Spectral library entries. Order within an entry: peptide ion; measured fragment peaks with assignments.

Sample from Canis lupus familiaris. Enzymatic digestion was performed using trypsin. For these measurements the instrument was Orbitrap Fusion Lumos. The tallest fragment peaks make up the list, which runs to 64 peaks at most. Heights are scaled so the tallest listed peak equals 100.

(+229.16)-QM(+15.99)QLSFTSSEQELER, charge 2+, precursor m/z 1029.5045
101.155 [1.69],
104.465 [1.69],
106.678 [1.90],
109.024 [2.00],
112.268 [1.73],
119.828 [1.92],
120.080 [1.73] imm. F,
122.320 [1.82],
138.830 [2.22],
172.703 [2.27],
173.149 [4.03],
175.118 [22.25] y1,
186.153 [3.82],
188.159 [2.92],
217.363 [2.63],
222.650 [2.49],
230.170 [28.05] intact tag,
230.904 [2.82],
247.196 [4.50],
247.738 [3.15],
255.727 [2.79],
273.213 [3.33],
286.656 [2.88],
294.473 [2.70],
324.879 [2.78],
330.234 [18.35] a1,
358.229 [22.86] b1,
417.246 [8.31] y3,
438.682 [3.10],
441.266 [8.31] b2-CH4SO,
515.316 [4.20],
541.330 [3.38],
569.326 [15.39] b3-CH4SO,
610.495 [2.90],
646.056 [3.04],
674.348 [8.40] y5,
682.412 [4.53] b4-CH4SO,
706.929 [2.79],
769.439 [4.86] b5-CH4SO,
891.425 [4.24],
954.980 [4.09],
955.481 [18.66],
962.486 [3.63],
978.457 [4.14],
997.506 [4.24] p-CH4SO^2,
998.008 [100.00],
1018.574 [3.58],
1022.503 [3.92],
1079.504 [5.15],
1225.575 [6.83] y10,
1267.028 [3.35],
1312.605 [13.17] y11,
1425.682 [4.41] y12,
1536.752 [5.38],
1554.732 [6.18],
1629.909 [3.45],
1636.787 [4.01] y14-CH4SO,
1637.784 [10.83],
1765.856 [4.82],
1819.897 [3.78] b14-CH4SO,
1821.842 [5.13],
1837.893 [4.28],
1839.896 [17.29],
1976.999 [6.65]
Chance of being right: 99%

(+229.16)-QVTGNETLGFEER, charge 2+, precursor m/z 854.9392
107.134 [6.00],
108.476 [6.74],
119.914 [6.57],
120.749 [6.68],
125.151 [7.26],
136.075 [13.57],
139.984 [8.31],
149.043 [9.63],
162.222 [10.63],
162.553 [8.18],
173.149 [14.47],
175.119 [42.36] y1,
226.160 [8.83],
229.094 [10.46],
230.170 [100.00] intact tag,
255.145 [25.15],
260.668 [10.19],
272.171 [18.29],
303.222 [20.37],
304.161 [33.20] y2,
304.618 [10.43],
317.831 [11.58],
330.234 [23.24] a1,
331.217 [31.35],
344.299 [12.01],
358.229 [73.54] b1,
457.297 [24.88] b2,
491.141 [11.81],
562.297 [11.35],
602.836 [14.95],
632.389 [13.48],
663.806 [10.98],
677.131 [13.15],
718.367 [56.45],
722.246 [11.65],
729.408 [20.35] b5,
750.372 [15.60] y6,
803.381 [12.81],
845.938 [12.48] p-H2O^2,
851.428 [14.81] y7,
858.452 [26.00] b6,
904.429 [15.26],
959.500 [26.93] b7,
989.434 [26.56],
1129.597 [14.37] b9,
1154.504 [14.69],
1252.578 [45.36] y11,
1351.655 [30.13] y12,
1378.790 [19.32],
1551.701 [31.30],
1553.749 [57.86]
Chance of being right: 99%

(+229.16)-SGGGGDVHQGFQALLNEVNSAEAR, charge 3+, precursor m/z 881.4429
110.071 [27.93] imm. H,
155.092 [4.14],
158.092 [2.91] y1-NH3,
175.118 [12.08] y1,
230.170 [13.68] intact tag,
237.134 [3.56] VH internal,
246.156 [12.60] y2,
266.124 [5.53] HQ internal,
289.207 [2.85] a1,
298.139 [4.69],
301.207 [5.85],
333.156 [4.03] QGF internal,
402.255 [3.47],
430.250 [8.31],
445.215 [3.45],
501.287 [4.92],
532.256 [3.49] b10-H2O^2,
545.287 [3.12] b5,
558.309 [19.29],
562.317 [3.05],
588.332 [3.73],
629.384 [10.13],
647.311 [5.35] y6,
657.378 [23.96],
659.314 [4.83],
660.316 [100.00] b6,
664.833 [3.33],
731.389 [6.06] a7,
746.381 [8.73] y7,
759.386 [45.56] b7,
809.430 [4.68],
868.447 [8.03] a8,
872.966 [4.65],
875.423 [7.35] y8,
896.443 [33.67] b8,
913.468 [12.26],
954.512 [4.22],
989.466 [16.66] y9,
1024.502 [11.55] b9,
1081.524 [15.64] b10,
1102.552 [17.99] y10,
1106.567 [22.77],
1183.574 [4.02],
1188.617 [4.04],
1200.598 [12.54] a11,
1215.636 [10.85] y11,
1228.592 [8.27] b11,
1245.623 [2.82],
1262.653 [5.96],
1286.672 [15.59] y12,
1333.695 [10.22],
1356.651 [12.50] b12,
1397.723 [3.69],
1414.732 [5.90] y13,
1427.691 [9.94] b13,
1462.736 [6.68],
1533.774 [5.11],
1540.773 [3.49] b14,
1561.800 [3.75] y14,
1590.792 [3.51],
1604.810 [4.42],
1607.820 [15.78],
1618.820 [11.54] y15,
1729.857 [3.11] y16-NH3
Chance of being right: 99%

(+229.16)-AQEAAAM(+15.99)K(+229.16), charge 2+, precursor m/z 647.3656
230.170 [14.71] intact tag,
260.204 [1.18],
273.212 [4.10] a1,
281.138 [1.15],
301.207 [4.41] b1,
301.244 [2.04],
357.901 [1.13],
376.276 [5.62] y1,
429.266 [5.13] b2,
449.330 [1.15],
458.328 [1.42],
459.313 [3.00] y2-CH4SO,
530.313 [2.42] a3,
530.350 [3.37] y3-CH4SO,
558.310 [6.32] b3,
601.392 [2.25] y4-CH4SO,
614.304 [2.50],
629.345 [4.97] b4,
639.854 [2.09],
672.427 [3.32] y5-CH4SO,
700.384 [5.72] b5,
743.429 [1.30] a6,
763.981 [1.10],
771.422 [5.81] b6,
801.469 [2.73] y6-CH4SO,
808.460 [2.11],
816.742 [1.14],
854.465 [1.75],
897.462 [1.39],
915.472 [2.24],
929.521 [3.64] y7-CH4SO,
1000.564 [3.85],
1071.601 [4.76],
1074.611 [5.45],
1099.701 [1.48],
1139.609 [2.77],
1211.716 [2.40],
1229.726 [100.00],
1270.350 [1.04]
Chance of being right: 99%

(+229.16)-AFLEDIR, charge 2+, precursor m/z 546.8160
120.081 [1.02] imm. F,
147.977 [6.05],
156.113 [2.76],
158.092 [3.73] y1-NH3,
175.118 [18.75] y1,
186.152 [1.03],
201.123 [1.20],
230.170 [11.02] intact tag,
253.166 [1.57],
270.192 [1.03] y2-H2O,
271.176 [6.64] y2-NH3,
273.212 [6.05] a1,
288.203 [100.00] y2,
301.207 [10.96] b1,
358.161 [1.25] LED internal,
403.230 [2.38] y3,
420.281 [2.67] a2,
448.276 [15.21] b2,
533.364 [2.03] a3,
561.360 [12.70] b3,
577.317 [1.09],
645.357 [1.06] y5,
662.407 [2.11] a4,
690.403 [11.94] b4,
707.427 [1.21],
733.445 [6.08],
792.425 [3.15] y6,
805.429 [62.74] b5,
863.461 [2.57],
918.510 [1.10] b6,
920.484 [1.59],
934.500 [3.26],
937.509 [8.04]
Chance of being right: 99%